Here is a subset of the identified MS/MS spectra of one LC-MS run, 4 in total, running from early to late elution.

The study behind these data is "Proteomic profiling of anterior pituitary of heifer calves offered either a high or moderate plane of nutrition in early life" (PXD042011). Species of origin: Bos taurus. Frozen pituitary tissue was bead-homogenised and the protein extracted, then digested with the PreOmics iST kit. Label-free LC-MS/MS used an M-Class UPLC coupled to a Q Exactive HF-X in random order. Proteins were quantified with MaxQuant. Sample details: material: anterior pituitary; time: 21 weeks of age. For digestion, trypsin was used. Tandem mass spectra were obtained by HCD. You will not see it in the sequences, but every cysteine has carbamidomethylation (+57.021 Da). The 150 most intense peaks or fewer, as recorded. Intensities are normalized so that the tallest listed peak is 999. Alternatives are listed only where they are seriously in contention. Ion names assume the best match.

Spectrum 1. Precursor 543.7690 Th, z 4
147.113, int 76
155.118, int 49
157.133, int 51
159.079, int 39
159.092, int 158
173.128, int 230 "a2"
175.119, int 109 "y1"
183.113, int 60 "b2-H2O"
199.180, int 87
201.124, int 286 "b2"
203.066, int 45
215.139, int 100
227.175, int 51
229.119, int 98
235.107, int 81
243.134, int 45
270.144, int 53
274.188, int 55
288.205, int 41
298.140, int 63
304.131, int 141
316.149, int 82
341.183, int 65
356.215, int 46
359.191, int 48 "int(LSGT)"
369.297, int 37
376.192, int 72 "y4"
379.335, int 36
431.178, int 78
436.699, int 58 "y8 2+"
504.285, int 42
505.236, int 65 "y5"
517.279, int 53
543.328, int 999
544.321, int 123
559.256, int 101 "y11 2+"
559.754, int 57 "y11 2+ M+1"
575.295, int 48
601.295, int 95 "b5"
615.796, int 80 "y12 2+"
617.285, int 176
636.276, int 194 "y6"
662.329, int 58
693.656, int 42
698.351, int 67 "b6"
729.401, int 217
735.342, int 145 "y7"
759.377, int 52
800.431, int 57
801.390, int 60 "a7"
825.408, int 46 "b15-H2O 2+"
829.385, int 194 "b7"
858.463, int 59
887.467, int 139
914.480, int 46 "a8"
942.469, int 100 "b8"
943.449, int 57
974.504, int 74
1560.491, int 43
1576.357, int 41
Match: SLERDPMLLSGTHVMEGSGR (very high)
PTMs: none | Precursor mass error: +0.3 ppm | Organism: Bos taurus | Residues the ladder does not order: S1-L2, E3-D5, S10-T12, G17-G19

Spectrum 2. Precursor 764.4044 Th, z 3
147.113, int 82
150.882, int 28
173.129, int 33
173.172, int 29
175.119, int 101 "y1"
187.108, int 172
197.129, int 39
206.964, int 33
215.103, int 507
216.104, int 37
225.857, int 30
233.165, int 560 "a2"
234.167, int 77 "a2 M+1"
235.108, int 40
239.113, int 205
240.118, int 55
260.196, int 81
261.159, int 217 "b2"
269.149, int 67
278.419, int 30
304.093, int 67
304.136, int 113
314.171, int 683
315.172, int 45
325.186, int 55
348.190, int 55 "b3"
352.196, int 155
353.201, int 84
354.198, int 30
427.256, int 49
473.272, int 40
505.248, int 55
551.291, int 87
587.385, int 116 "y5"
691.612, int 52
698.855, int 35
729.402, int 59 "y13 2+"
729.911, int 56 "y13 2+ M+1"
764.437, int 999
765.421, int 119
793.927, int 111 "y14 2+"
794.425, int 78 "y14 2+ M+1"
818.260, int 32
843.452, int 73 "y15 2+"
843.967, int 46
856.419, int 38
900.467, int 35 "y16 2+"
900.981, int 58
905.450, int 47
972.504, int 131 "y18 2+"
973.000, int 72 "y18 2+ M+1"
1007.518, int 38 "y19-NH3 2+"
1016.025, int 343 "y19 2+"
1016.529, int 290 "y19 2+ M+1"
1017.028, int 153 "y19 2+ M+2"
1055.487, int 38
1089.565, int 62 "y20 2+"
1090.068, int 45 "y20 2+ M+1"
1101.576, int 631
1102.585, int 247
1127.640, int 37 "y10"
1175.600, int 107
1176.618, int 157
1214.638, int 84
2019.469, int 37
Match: IFSGSNVESSRPIQSDLVTVR (very high)
PTMs: none | Precursor mass error: -0.2 ppm | Residues the ladder does not order: G4-S5, S9-R11, P12-D16, L17-V20
Likely co-fragmented peptide: DVVLPVQTEETAVK, charge 2, m/z 764.42; its peaks: y1 147.113, b2 215.103, b3 314.171, b4 427.256, y8 905.450, y10 1101.576

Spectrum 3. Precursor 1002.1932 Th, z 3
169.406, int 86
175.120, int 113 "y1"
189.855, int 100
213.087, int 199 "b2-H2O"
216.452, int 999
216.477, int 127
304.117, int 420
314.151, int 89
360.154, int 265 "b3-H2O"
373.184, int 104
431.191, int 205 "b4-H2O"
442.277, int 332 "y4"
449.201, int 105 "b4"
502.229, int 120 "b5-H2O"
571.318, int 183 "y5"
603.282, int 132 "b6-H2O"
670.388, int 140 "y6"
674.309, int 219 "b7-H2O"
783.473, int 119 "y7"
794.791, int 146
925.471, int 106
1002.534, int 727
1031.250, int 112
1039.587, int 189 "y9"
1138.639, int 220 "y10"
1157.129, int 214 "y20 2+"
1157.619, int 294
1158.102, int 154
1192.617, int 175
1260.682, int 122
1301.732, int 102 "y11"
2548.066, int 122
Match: ETFAATAPQLHSNVVHYVQQIVEPLGR (high)
PTMs: none | Precursor mass error: +0.4 ppm | Residues the ladder does not order: E1-A4, A5-A7, P8-H16, P24-G26

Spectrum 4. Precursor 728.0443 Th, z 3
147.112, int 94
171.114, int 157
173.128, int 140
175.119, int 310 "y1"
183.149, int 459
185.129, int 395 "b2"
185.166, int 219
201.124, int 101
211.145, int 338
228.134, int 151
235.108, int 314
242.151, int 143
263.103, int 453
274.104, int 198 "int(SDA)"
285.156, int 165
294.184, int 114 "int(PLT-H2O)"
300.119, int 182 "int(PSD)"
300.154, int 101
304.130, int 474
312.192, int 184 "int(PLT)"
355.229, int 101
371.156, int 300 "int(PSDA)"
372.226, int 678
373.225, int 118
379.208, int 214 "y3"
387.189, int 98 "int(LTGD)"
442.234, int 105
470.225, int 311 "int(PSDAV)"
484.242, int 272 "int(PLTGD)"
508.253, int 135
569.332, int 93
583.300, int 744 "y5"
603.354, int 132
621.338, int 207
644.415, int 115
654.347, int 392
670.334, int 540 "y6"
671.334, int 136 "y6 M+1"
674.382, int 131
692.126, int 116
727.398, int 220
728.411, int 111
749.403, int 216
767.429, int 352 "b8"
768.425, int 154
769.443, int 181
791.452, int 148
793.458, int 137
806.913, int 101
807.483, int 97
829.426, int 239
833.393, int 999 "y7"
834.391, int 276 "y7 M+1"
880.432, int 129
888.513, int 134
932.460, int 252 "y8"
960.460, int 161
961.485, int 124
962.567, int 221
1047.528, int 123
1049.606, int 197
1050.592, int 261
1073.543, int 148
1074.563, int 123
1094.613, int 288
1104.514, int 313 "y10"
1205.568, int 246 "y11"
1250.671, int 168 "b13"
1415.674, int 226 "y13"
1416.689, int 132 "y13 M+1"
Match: LALPSDAVPLTGDVYSGFGFR (very high)
PTMs: none | Precursor mass error: +0.2 ppm | Organism: Bos taurus | Residues the ladder does not order: L1-A2, L3-V8, P9-L10, G12-D13, G17-F18, G19-F20